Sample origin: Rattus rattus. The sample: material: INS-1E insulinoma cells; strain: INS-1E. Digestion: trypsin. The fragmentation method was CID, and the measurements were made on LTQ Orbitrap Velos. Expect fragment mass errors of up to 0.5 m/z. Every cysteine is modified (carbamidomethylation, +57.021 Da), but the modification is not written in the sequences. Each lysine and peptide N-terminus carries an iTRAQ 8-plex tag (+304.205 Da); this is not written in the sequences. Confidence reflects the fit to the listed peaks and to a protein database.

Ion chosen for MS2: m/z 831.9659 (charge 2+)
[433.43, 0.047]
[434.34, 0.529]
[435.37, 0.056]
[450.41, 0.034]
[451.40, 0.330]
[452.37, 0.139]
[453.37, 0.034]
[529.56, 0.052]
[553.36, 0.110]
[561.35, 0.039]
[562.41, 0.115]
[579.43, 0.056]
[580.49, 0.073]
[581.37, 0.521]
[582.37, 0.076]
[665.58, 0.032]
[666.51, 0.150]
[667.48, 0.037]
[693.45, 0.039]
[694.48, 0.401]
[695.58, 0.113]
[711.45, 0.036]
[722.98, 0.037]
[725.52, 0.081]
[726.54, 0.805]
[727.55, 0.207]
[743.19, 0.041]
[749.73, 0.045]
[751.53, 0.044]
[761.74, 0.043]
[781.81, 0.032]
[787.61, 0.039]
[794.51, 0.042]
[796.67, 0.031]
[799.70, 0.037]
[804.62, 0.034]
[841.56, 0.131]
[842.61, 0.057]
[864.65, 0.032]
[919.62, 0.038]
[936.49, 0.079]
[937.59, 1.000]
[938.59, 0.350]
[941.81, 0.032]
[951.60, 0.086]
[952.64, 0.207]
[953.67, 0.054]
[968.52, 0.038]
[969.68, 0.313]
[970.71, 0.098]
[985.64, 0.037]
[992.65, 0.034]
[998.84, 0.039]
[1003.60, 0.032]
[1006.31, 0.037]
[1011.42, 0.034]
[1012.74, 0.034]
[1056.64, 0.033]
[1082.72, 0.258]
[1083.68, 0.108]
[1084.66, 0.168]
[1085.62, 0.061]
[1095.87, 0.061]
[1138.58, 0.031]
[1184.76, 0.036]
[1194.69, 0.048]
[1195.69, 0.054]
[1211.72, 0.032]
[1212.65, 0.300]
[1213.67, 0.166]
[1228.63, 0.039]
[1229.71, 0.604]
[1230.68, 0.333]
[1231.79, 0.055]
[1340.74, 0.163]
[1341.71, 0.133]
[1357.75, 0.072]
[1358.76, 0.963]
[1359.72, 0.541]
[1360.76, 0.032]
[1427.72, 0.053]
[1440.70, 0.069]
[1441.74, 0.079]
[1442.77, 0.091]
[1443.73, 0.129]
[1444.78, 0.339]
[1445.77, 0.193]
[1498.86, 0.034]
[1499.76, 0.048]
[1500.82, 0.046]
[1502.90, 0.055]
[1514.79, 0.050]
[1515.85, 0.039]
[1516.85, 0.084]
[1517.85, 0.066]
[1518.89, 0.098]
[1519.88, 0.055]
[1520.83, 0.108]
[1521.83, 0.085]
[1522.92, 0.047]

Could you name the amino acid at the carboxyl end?
Residue: lysine (K).

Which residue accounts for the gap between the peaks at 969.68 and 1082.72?
A residue mass of 113.08, that of leucine or isoleucine (L/I), matches the observed gap of 113.04.

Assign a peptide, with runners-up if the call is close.
#1 EFIQDFQK | 99%

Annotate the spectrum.
- 433.43: y1-H2O+
- 434.34: b1+
- 435.37: b1+ iso1
- 451.40: y1+
- 452.37: y1+ iso1
- 553.36: a2+
- 562.41: y2-NH3+
- 579.43: y2+
- 581.37: b2+
- 582.37: b2+ iso1
- 666.51: a3+
- 694.48: b3+
- 695.58: b3+ iso1
- 726.54: y3+
- 727.55: y3+ iso1
- 794.51: a4+
- 804.62: b4-H2O+
- 841.56: y4+
- 842.61: y4+ iso1
- 919.62: b5-H2O+
- 937.59: b5+
- 938.59: b5+ iso1
- 951.60: y5-H2O+
- 952.64: y5-NH3+
- 953.67: y5-NH3+ iso1
- 969.68: y5+
- 970.71: y5+ iso1
- 1056.64: a6+
- 1082.72: y6+
- 1083.68: y6+ iso1
- 1084.66: b6+
- 1085.62: b6+ iso1
- 1194.69: b7-H2O+
- 1195.69: b7-NH3+
- 1211.72: y7-H2O+
- 1212.65: b7+
- 1213.67: b7+ iso1
- 1229.71: y7+
- 1230.68: y7+ iso1